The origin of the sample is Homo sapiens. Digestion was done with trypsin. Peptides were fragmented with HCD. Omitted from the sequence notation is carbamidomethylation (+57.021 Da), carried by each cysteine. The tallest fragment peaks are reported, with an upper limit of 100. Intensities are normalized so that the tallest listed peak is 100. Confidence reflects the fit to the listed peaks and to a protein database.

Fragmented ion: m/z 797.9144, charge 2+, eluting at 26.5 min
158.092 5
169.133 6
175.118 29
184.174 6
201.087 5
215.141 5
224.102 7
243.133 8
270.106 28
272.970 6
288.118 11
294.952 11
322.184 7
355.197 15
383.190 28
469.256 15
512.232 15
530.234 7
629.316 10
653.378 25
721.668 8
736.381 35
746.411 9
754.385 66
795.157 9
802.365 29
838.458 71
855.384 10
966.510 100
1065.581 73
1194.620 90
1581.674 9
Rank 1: EGTIQ(deam)VQGQALFFR
Match confidence: firm, 99%
Not ruled out: -
Modifications: deamidation on Q5; Molecular formula: C72H111N19O22; Monoisotopic mass: 1593.8151 Da; Matched intensity: 68%; Backbone bonds with an ion: 9 of 13
Fragment ions:
175.118  y1 +R
322.184  y2 +F
469.256  y3 +F
653.378  y5 +AL
838.458  y7 +GQ
966.510  y8 +Q
1065.581  y9 +V
1194.620  y10 +Q(deam)
288.118  b3 +EGT
629.316  b6 +IQ(deam)V
158.092  y1-17
270.106  b3-18
383.190  b4-18
512.232  b5-18
243.133  int IQ(deam)